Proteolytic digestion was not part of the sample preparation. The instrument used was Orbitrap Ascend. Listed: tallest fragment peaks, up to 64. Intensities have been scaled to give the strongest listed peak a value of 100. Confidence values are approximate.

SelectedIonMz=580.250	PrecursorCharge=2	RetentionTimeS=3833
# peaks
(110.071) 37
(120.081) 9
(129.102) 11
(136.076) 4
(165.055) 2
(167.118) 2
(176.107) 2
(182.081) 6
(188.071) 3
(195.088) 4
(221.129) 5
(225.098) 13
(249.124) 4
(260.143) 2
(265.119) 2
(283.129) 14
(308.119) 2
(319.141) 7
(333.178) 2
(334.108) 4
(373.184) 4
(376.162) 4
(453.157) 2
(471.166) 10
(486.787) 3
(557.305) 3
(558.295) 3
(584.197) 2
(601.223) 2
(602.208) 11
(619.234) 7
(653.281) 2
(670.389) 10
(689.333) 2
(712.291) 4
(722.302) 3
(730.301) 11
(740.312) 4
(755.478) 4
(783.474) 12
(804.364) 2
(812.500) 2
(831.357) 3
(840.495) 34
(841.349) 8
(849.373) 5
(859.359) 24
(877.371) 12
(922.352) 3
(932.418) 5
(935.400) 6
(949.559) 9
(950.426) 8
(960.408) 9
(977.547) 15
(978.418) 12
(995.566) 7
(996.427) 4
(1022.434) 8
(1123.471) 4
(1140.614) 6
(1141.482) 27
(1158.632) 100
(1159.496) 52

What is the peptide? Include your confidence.
HSMDMKFTY (firm)

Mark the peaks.
110.071 → immonium H
120.081 → immonium F
136.076 → immonium Y
182.081 → y1+
225.098 → b2+
265.119 → y2-H2O+
283.129 → y2+
334.108 → internal SMD
453.157 → b4-H2O+
471.166 → b4+
558.295 → y4+
584.197 → b5-H2O+
602.208 → b5+
689.333 → y5+
712.291 → b6-H2O+
730.301 → b6+
804.364 → y6+
849.373 → a7+
859.359 → b7-H2O+
877.371 → b7+
935.400 → y7+
950.426 → a8+
960.408 → b8-H2O+
978.418 → b8+
1022.434 → y8+
1159.496 → prec+

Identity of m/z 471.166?
Peak at m/z 471.166, assigned b4+: the first 4 residues (HSMD), charge 1+.

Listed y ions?
y1, y2, y4, y5, y6, y7 and y8.

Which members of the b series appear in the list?
b2, b4, b5, b6, b7 and b8.